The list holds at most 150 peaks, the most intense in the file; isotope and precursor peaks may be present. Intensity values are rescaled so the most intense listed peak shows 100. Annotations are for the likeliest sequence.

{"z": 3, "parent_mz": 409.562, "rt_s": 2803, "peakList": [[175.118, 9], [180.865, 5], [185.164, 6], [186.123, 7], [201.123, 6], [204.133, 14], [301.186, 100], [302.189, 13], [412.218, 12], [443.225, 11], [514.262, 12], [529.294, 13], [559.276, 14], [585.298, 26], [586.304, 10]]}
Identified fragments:
- 301.186: y3
- 585.298: b7
- 204.133: y2
- 302.189: y3 isotope
- 529.294: y5
- 514.262: b6
- 412.218: y4-H2O
- 443.225: b5
- 586.304: b7 isotope
- 186.123: y2-H2O
Rank 1: AKGN[+0.9840]AAAIVEPGK
Certainty: 85%
Monoisotopic mass: 1225.6667 Da | Intensity explained: 84% | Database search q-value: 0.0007 | Neutral mass: 1225.664 Da

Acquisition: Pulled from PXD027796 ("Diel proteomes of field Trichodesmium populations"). Sample details: organism: Trichodesmium; material: colonies of mixed morphology; setting: open ocean surface, subtropical Atlantic; extract: SDS protein extract, tryptic digest. Proteins were cut into peptides with trypsin. Tandem mass spectra were obtained on Q Exactive HF.